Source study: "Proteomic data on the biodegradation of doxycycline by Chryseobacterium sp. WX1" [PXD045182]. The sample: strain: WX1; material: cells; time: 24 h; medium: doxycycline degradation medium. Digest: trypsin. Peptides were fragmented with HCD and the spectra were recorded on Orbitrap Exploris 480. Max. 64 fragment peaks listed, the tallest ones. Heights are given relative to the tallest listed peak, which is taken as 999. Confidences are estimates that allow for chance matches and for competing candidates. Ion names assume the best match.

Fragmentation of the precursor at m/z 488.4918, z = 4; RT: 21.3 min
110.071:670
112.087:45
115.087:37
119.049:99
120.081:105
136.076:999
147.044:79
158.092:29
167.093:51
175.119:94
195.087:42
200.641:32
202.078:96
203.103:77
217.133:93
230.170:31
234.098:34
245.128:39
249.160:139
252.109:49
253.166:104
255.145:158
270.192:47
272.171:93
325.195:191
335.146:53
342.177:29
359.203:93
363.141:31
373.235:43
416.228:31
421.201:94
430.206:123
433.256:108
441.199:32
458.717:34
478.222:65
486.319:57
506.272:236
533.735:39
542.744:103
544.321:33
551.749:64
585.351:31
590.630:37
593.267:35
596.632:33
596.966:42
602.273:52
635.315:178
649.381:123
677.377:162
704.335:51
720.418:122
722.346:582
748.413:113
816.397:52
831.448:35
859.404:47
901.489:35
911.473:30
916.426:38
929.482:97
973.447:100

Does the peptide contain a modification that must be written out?
Negative.

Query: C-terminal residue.
Arginine, symbol R.

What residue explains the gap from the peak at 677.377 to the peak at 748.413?
The match is alanine (A): gap 71.036, residue mass 71.037.

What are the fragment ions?
imm H: 110.07
imm R-NH3: 112.09
imm F: 120.08
imm Y: 136.08
y1-NH3: 158.09
int. GH-CO: 167.09
y1: 175.12
int. GH: 195.09
b3++: 217.13
y4-NH3++: 245.13
a2: 249.16
int. GGH: 252.11
y2-NH3: 255.15
int. LR: 270.19
y2: 272.17
y3-NH3: 342.18
y3: 359.20
b3-NH3: 416.23
y7-H2O++: 421.20
y7++: 430.21
b3: 433.26
y8++: 458.72
y9-H2O++: 478.22
y4: 506.27
y10-H2O++: 542.74
y10++: 551.75
y11-H2O++: 593.27
y16+++: 596.63
y16+++ M+1: 596.97
y11++: 602.27
y5: 635.32
a5: 649.38
b5: 677.38
y6-H2O: 704.34
a6: 720.42
y6: 722.35
b6: 748.41
b7-H2O: 831.45
y7: 859.40
y8: 916.43
y9: 973.45

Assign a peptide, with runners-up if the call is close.
YLRPFATEGGHSEFSPR
Match confidence: confident, 99%

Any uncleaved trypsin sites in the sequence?
None present.

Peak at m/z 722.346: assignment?
It is y6 at m/z 722.346: the last 6 residues (SEFSPR), charge 1+.

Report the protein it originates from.
Glucokinase (EG352_21560, A0AAD0YZD7, Chryseobacterium indologenes), residues 172 to 188; the same sequence is also encoded elsewhere (other genes: 3).